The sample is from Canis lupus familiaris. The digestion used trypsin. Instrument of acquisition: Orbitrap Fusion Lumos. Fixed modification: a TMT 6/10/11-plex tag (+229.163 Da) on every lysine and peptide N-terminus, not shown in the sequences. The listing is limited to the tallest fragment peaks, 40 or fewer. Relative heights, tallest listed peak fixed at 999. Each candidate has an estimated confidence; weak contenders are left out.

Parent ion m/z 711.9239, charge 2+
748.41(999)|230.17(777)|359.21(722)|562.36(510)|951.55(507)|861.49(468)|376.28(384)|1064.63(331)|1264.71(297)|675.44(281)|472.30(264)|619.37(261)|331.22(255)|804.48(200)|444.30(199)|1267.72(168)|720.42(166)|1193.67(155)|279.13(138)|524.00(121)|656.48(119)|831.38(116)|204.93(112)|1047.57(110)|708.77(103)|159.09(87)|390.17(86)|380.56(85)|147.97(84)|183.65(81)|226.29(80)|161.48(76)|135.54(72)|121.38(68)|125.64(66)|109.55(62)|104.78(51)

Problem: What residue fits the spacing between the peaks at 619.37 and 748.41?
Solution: The step is 129.04; glutamate (E) has residue mass 129.04 and matches it.

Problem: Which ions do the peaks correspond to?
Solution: 376.28 = y1 +K | 562.36 = y2 +W | 675.44 = y3 +I | 804.48 = y4 +E | 951.55 = y5 +F | 1064.63 = y6 +L | 359.21 = b1 +E | 472.30 = b2 +L | 619.37 = b3 +F | 748.41 = b4 +E | 861.49 = b5 +I | 1047.57 = b6 +W | 331.22 = a1 | 444.30 = a2 | 720.42 = a4 | 159.09 = Imm-W | 230.17 = cleaved tag

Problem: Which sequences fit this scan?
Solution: ELFEIWK
ID confidence: 0.99

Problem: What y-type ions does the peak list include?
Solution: y1, y2, y3, y4, y5 and y6.

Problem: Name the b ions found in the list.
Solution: b1, b2, b3, b4, b5 and b6.

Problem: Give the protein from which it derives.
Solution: Large ribosomal subunit protein mL44 (MRPL44, A0A8C0NFC4), residues 227 to 233.

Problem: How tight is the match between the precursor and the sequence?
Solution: The deviation from the calculated m/z of 711.9235 is +0.6 ppm.